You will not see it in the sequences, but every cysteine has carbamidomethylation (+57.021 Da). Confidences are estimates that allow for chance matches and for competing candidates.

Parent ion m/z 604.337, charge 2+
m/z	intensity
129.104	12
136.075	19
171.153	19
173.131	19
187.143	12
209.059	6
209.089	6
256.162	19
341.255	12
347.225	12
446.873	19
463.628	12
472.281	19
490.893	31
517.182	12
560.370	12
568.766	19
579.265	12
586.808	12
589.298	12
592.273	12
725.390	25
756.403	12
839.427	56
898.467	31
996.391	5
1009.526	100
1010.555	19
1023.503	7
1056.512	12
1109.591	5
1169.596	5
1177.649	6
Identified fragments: 347.225 y3 | 725.390 y6 | 839.427 y7 | 1009.526 y9 | 256.162 b3 | 136.075 imm Y
Likeliest peptide: VVGINSYQSIK
Chance of being right: 0.99
Theoretical neutral mass: 1206.6608 Da; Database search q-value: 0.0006; Measured neutral mass: 1206.659 Da

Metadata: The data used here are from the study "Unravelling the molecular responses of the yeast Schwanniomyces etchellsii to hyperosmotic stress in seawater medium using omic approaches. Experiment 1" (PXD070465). Sample details: organism: Schwanniomyces etchellsii; strain: CECT 11406; material: yeast cells. Protease: trypsin. Source instrument: TripleTOF 6600+.